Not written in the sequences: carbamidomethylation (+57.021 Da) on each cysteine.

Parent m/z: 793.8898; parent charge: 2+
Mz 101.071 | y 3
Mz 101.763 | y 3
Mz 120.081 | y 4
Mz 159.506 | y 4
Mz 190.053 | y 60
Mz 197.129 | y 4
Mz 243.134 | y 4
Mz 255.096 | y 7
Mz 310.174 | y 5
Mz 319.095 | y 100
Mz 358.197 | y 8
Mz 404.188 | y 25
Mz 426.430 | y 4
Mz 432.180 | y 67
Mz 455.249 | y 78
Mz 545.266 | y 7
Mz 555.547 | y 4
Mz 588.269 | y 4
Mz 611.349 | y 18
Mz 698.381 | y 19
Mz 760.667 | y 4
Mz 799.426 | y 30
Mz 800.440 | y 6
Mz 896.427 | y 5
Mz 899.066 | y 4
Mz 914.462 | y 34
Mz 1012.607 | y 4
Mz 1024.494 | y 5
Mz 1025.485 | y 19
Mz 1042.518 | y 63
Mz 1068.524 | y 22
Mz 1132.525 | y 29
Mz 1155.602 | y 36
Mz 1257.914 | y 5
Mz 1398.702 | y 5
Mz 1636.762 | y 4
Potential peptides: {"[Acetyl]-M[Oxidation]ELIQDTSRPPLE": 0.99}
PTMs: acetylation on the N-terminus and oxidation on M1
Explained intensity: 90%
Neutral mass: 1585.765 Da
Order taken from the database: P11-E13
Identified fragments: {"358.197": "y3+", "455.249": "y4+", "611.349": "y5+", "698.381": "y6+", "799.426": "y7+", "914.462": "y8+", "1042.518": "y9+", "1155.602": "y10+", "190.053": "b1+", "319.095": "b2+", "432.180": "b3+", "545.266": "b4+", "1132.525": "b9+", "243.134": "y2-H2O+", "1024.494": "y9-H2O+", "1025.485": "y9-NH3+", "255.096": "b2-CH4SO+", "1068.524": "b9-CH4SO+", "404.188": "a3+", "101.071": "imm. Q"}

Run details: Sample organism: Homo sapiens. Fragmentation technique: HCD.